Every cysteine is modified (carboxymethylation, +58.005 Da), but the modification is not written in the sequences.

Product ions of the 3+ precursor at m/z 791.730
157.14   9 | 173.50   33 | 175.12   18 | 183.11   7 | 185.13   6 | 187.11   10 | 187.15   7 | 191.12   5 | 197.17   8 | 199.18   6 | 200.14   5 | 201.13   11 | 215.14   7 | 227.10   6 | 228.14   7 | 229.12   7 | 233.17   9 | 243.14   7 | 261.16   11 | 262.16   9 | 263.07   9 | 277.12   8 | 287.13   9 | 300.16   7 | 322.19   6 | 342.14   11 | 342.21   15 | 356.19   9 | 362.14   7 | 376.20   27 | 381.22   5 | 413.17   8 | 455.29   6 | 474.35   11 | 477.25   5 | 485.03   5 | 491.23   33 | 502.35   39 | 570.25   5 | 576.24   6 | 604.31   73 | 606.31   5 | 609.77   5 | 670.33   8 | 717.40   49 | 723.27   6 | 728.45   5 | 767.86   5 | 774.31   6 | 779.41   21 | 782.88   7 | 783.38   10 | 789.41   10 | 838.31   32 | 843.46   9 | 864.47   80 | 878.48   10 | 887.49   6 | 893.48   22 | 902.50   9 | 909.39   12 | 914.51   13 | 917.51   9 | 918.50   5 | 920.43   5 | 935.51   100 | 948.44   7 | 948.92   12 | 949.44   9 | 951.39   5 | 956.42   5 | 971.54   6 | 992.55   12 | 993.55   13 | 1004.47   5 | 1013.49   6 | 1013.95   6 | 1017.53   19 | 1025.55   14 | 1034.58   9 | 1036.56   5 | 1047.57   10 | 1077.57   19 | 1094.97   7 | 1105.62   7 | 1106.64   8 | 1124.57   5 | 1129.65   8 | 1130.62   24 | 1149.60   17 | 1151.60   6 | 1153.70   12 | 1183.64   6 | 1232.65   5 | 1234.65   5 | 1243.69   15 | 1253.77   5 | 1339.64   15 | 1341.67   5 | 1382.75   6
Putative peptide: KIFLPEDAYM(+15.99)DVAFLLDNSR (0.99)
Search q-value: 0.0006
Precursor neutral mass: 2372.168 Da
Order taken from the database: K1-L4, P5-E6, D7-A8
Fragment annotation:
* 935.51 = y8
* 864.47 = y7
* 604.31 = y5
* 717.40 = y6
* 502.35 = b4
* 491.23 = y4
* 376.20 = y3
* 1077.57 = b9
* 175.12 = y1
* 1149.60 = y10
* 342.21 = int LLD
* 1339.64 = b11
* 914.51 = b8
* 261.16 = int IF
* 201.13 = int LD-CO
* 474.35 = a4
* 342.14 = int PED
* 263.07 = int M(+15.99)D
* 233.17 = int IF-CO
* 1034.58 = y9
* 262.16 = y2
* 670.33 = b11++
* 413.17 = int PEDA
* 229.12 = int LD
* 362.14 = int M(+15.99)DV
* 576.24 = int PEDAY
* 227.10 = int PE
* 1232.65 = y11-CH4SO
* 728.45 = b6

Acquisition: The origin of the sample is Sus scrofa. Sample conditions: material: small intestinal submucosa; treatment: decellularized (commercial). Proteins were proteolysed with trypsin. Instrument = Orbitrap Fusion.